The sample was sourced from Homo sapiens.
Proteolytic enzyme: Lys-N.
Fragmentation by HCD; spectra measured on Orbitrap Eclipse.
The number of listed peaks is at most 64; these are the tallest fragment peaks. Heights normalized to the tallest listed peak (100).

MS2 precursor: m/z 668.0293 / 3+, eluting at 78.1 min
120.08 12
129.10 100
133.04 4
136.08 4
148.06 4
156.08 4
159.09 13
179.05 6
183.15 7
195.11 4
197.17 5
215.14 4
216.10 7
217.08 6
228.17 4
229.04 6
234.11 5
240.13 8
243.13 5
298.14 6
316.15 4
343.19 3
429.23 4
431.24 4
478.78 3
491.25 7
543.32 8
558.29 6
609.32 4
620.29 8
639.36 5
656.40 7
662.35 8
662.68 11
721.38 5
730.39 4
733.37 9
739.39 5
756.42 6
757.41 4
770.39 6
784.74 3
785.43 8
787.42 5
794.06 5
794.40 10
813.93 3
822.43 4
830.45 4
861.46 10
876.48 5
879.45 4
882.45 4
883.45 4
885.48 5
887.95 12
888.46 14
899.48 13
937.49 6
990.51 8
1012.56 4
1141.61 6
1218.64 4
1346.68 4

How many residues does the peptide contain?
Residues: 17.

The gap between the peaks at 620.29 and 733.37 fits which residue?
Here the gap is 113.08, a match for leucine or isoleucine (L/I) with its residue mass of 113.08.

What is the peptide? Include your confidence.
{"KVDSLLENLEKIEKEQS": "99%"}

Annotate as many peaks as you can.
{"888.46": "y(15) 2+ isotope", "899.48": "b(8)", "887.95": "y(15) 2+", "662.68": "precursor-NH3 3+ isotope", "861.46": "y(7)", "733.37": "y(6)", "620.29": "y(5)", "662.35": "precursor-NH3 3+", "990.51": "y(8)", "785.43": "b(7)", "543.32": "b(5)", "216.10": "y(2)-H2O", "656.40": "b(6)", "491.25": "y(4)", "298.14": "int(DSL-H2O)", "937.49": "y(16) 2+", "217.08": "y(2)-NH3", "756.42": "b(13) 2+", "1141.61": "b(10)", "234.11": "y(2)", "876.48": "b(15)-NH3 2+", "721.38": "y(12)-H2O 2+", "431.24": "y(7) 2+", "730.39": "y(12) 2+", "879.45": "y(15)-NH3 2+", "830.45": "y(14) 2+", "1012.56": "b(9)", "429.23": "int(DSLL)", "228.17": "b(2)", "1346.68": "y(11)", "883.45": "b(8)-NH3 isotope", "882.45": "b(8)-NH3", "609.32": "y(10) 2+", "316.15": "int(DSL)", "343.19": "b(3)"}